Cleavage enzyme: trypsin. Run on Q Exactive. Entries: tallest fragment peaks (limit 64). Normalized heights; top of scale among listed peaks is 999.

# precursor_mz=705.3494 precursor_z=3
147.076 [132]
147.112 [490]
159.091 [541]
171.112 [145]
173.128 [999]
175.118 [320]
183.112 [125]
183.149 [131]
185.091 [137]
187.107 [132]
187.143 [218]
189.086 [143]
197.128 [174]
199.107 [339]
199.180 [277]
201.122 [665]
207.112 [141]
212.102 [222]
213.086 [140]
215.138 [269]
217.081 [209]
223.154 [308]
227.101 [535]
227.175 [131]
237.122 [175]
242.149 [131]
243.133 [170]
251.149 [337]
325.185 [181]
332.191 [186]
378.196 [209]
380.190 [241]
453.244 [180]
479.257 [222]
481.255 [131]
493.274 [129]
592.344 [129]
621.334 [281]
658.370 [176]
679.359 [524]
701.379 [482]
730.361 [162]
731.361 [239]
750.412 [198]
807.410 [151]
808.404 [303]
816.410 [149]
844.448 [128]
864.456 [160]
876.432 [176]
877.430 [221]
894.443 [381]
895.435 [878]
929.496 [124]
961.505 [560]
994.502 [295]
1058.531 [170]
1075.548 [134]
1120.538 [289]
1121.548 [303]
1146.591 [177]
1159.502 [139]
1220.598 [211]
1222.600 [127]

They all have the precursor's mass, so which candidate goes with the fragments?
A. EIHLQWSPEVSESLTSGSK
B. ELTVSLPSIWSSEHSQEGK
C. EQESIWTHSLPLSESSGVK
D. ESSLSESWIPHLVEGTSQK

A (EIHLQWSPEVSESLTSGSK). The matched b and y ions number 14 for A, 2 for B, 2 for C and 2 for D.

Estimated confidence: firm
Ion assignments:
- 147.112: y1
- 159.091: W immonium
- 215.138: a2
- 243.133: b2
- 378.196: y4
- 380.190: b3
- 493.274: b4
- 621.334: b5
- 679.359: y7
- 807.410: b6
- 808.404: y8
- 876.432: b7-18
- 894.443: b7
- 895.435: y9
- 994.502: y10
- 1120.538: b9
- 1121.548: b9 isotope
- 1220.598: y12
Further peaks fit a co-eluting peptide: TLQQQTIQIEIDPEQTVK (3+, m/z 704.71): y6 701.379, y7 816.410, y8 929.496, y9 1058.531